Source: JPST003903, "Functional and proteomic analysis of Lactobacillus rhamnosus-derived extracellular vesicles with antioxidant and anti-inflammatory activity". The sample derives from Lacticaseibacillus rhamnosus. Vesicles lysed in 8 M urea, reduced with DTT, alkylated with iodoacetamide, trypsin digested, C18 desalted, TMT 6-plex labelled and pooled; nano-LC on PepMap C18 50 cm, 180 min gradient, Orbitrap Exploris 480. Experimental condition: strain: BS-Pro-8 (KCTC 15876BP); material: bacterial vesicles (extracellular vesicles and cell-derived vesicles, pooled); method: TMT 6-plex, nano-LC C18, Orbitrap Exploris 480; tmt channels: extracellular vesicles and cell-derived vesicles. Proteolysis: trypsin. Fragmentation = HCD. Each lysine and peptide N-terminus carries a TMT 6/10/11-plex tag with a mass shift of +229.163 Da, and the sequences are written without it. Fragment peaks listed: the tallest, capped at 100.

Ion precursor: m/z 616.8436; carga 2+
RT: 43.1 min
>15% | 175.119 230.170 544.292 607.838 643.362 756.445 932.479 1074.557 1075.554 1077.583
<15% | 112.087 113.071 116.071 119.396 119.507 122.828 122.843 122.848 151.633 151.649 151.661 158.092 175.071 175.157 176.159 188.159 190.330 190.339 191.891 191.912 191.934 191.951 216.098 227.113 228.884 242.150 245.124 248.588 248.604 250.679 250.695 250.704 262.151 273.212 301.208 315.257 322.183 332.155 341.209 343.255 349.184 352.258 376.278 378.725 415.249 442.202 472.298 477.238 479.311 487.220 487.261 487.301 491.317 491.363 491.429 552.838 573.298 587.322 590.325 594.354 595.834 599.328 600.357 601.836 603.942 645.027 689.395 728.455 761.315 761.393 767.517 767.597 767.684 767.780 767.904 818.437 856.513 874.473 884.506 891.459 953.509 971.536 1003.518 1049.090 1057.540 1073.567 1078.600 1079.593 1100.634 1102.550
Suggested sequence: ANEVLQSSR
Probability correct: 0.99
Alternative assignments: none found
Formula: C48[13C]4H90N15[15N]O18
Backbone bonds with an ion: 8 of 8
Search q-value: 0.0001
Order not fixed by the main ion series: none
Ion assignments:
230.17 → intact tag
643.36 → b(4)
607.84 → prec-H2O++
544.29 → b(3)
756.45 → b(5)
175.12 → y(1)
932.48 → y(8)
689.40 → y(6)
884.51 → b(6)
301.21 → b(1)
332.16 → y(3)-NH3
415.25 → b(2)
245.12 → y(2)-NH3
273.21 → a(1)
158.09 → y(1)-NH3
971.54 → b(7)
112.09 → immonium R-NH3
590.33 → y(5)
349.18 → y(3)
262.15 → y(2)
477.24 → y(4)
818.44 → y(7)
856.51 → a(6)
573.30 → y(5)-NH3
728.46 → a(5)